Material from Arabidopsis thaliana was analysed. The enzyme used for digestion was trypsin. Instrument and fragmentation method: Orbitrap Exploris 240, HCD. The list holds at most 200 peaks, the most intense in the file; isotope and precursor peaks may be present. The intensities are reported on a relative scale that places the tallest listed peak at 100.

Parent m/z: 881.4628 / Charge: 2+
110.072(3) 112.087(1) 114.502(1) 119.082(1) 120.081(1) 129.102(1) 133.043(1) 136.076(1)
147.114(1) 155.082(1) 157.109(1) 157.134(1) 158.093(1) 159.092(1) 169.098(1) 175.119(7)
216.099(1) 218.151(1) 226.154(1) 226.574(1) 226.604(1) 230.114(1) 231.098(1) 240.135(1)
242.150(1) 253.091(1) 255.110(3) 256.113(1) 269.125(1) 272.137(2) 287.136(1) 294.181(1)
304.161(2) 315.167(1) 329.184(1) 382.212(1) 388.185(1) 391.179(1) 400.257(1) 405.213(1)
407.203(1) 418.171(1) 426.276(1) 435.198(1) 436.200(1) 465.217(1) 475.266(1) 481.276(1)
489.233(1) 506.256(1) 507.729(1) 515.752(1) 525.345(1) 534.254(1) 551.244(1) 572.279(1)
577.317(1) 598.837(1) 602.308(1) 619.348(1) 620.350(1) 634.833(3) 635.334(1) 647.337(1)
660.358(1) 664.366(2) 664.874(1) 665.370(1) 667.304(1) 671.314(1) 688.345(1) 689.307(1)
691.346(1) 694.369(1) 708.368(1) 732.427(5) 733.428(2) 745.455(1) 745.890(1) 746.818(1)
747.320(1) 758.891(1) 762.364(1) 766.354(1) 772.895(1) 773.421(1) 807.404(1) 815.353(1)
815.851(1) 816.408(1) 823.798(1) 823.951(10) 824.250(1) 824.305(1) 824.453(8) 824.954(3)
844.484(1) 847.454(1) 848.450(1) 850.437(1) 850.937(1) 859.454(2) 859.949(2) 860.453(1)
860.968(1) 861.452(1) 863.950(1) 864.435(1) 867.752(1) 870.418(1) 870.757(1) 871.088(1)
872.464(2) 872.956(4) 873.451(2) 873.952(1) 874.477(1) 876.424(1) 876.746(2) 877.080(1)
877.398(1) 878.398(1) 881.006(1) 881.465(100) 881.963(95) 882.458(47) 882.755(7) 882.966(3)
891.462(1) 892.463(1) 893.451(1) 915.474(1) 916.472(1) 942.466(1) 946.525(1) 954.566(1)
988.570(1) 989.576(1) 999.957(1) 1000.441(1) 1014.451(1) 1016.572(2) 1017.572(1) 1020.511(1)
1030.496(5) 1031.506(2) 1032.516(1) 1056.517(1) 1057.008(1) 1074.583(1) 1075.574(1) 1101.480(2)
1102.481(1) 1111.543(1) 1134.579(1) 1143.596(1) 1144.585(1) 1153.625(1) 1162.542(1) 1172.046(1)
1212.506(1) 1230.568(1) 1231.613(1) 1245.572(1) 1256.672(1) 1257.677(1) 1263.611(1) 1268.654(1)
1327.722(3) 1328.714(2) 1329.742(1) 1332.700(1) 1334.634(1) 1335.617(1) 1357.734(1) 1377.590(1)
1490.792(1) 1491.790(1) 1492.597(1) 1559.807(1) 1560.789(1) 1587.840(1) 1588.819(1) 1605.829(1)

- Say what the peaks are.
  175.12: y1, 304.16: y2, 405.21: y3, 506.26: y4, 619.35: y5, 732.43: y6, 847.45: y7, 946.53: y8, 1074.58: y9, 1327.72: y12, 664.37: y12²⁺, 1490.79: y13, 745.89: y13²⁺, 823.95: y14²⁺, 272.14: b2, 435.20: b3, 688.35: b6, 816.41: b7, 915.47: b8, 1030.50: b9, 515.75: b9²⁺, 1143.60: b10, 1256.67: b11, 1357.73: b12, 157.11: y1-H2O, 158.09: y1-NH3, 287.14: y2-NH3, 388.19: y3-NH3, 489.23: y4-NH3, 602.31: y5-NH3, 255.11: b2-NH3, 418.17: b3-NH3, 671.31: b6-NH3, 407.20: a3, 872.46: precursor-H2O²⁺, 872.96: precursor-NH3²⁺, 881.47: precursor²⁺, 155.08: PG internal, 231.10: TE internal, 382.21: PGVQ internal, 481.28: PGVQV internal, 112.09: R-NH3 immonium, 136.08: Y immonium, 256.11: b2-NH3 isotope, 436.20: b3 isotope, 620.35: y5 isotope, 664.87: y12²⁺ isotope, 665.37: y12²⁺ 2nd isotope, 733.43: y6 isotope, 824.45: y14²⁺ isotope, 824.95: y14²⁺ 2nd isotope, 873.45: precursor-NH3²⁺ isotope, 873.95: precursor-NH3²⁺ 2nd isotope, 881.96: precursor²⁺ isotope, 882.46: precursor²⁺ 2nd isotope, 882.97: precursor²⁺ 3rd isotope, 916.47: b8 isotope, 1031.51: b9 isotope, 1032.52: b9 2nd isotope, 1257.68: b11 isotope, 1328.71: y12 isotope, 1491.79: y13 isotope

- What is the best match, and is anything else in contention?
  1. DRYPGVQVDILTTER (0.99)
Probably mixed in: VSAGLAENQSLSEAWAK (2+), giving 147.11: y1, 218.15: y2, 315.17: b4, 475.27: y4, 691.35: y6, 891.46: y8